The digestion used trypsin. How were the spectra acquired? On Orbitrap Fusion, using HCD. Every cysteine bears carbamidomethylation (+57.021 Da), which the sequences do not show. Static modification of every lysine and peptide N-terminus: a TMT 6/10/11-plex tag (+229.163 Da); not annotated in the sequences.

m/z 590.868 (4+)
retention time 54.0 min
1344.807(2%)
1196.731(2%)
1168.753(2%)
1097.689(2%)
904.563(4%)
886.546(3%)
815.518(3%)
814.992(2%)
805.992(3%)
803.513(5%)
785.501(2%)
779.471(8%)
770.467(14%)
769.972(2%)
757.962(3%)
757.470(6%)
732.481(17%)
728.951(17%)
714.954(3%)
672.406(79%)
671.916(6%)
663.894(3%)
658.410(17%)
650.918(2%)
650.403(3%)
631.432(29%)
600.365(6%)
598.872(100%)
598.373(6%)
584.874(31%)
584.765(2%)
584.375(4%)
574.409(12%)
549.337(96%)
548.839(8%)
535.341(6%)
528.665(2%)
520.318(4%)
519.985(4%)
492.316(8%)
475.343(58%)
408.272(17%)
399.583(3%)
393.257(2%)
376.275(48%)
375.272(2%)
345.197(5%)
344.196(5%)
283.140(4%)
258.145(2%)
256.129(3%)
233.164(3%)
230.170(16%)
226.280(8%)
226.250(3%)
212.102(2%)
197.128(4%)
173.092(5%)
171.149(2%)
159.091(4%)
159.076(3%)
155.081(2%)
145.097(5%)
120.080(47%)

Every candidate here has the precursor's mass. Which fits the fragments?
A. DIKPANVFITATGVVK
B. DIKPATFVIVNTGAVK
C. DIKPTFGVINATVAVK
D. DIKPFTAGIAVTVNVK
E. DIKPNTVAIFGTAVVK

Candidate A: DIKPANVFITATGVVK.

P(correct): 99%
Fragment annotation: 598.872 b7^2; 549.337 b6^2; 672.406 b8^2; 475.343 y2; 376.275 y1; 120.080 immonium F; 631.432 y4; 408.272 b3^2; 728.951 b9^2; 732.481 y5; 230.170 cleaved tag; 770.467 b10-H2O^2; 574.409 y3; 492.316 b5^2; 779.471 b10^2; 173.092 TA internal; 145.097 TA-CO internal; 803.513 y6; 345.197 b1; 283.140 PAN internal; 904.563 y7; 805.992 b11-H2O^2; 886.546 y7-H2O; 663.894 b8-NH3^2; 159.076 TG internal; 785.501 y6-H2O; 258.145 TGV internal; 393.257 y6-H2O^2; 155.081 TA-H2O internal; 1196.731 b7; 814.992 b11^2